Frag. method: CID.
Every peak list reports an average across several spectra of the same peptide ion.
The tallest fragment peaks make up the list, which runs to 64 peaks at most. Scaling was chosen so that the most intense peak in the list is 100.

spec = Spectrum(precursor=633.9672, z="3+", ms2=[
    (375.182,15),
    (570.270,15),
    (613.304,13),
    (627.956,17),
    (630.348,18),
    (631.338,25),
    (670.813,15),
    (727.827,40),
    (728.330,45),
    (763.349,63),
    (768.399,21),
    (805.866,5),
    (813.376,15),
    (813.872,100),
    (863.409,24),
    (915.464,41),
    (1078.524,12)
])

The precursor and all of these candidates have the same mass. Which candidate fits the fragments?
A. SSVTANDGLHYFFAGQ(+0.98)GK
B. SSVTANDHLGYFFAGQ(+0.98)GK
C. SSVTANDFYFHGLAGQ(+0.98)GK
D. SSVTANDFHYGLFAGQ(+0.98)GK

SSVTANDFYFHGLAGQ(+0.98)GK, option C.

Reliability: confident
Identified fragments:
ion	m/z
y7	631.338
y8	768.399
y9	915.464
y10	1078.524
y11²⁺	613.304
y12²⁺	670.813
y13²⁺	727.827
y14²⁺	763.349
y15²⁺	813.872
y16²⁺	863.409
b4	375.182
parent-H2O³⁺	627.956
y13²⁺+i	728.330